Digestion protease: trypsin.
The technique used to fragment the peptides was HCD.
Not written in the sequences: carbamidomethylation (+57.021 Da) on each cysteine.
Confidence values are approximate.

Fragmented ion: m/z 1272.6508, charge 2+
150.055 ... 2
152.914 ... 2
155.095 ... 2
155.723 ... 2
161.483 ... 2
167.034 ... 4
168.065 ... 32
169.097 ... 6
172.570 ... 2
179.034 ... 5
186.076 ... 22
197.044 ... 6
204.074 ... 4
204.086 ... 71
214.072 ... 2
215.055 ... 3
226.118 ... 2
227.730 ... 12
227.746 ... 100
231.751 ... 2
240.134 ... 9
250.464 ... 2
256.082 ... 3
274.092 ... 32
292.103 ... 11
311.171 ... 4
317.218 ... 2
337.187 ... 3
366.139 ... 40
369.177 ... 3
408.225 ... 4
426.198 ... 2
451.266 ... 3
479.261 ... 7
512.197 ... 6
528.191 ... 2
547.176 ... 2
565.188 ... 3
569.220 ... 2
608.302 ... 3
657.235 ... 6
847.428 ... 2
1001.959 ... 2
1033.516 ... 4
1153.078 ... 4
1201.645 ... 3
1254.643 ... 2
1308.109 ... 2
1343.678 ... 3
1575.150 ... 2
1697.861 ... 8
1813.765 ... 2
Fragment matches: 317.218 y3 +AVK, 1201.645 y12, 1033.516 y21^2+, 1153.078 y24^2+ +PAA, 169.097 b2 +AP, 240.134 b3 +A, 337.187 b4 +P, 408.225 b5 +A, 479.261 b6 +A, 847.428 b10, 1697.861 b19, 451.266 a6
What it could be: {"APAPAAPAAEPQAEAPVASSEQSVAVK": "good, 90%"}
PTMs: none
Theoretical neutral mass: 2543.2867 Da
Intensity explained: 12%
Backbone bonds with an ion: 9 of 26
Precursor neutral mass: 2543.287 Da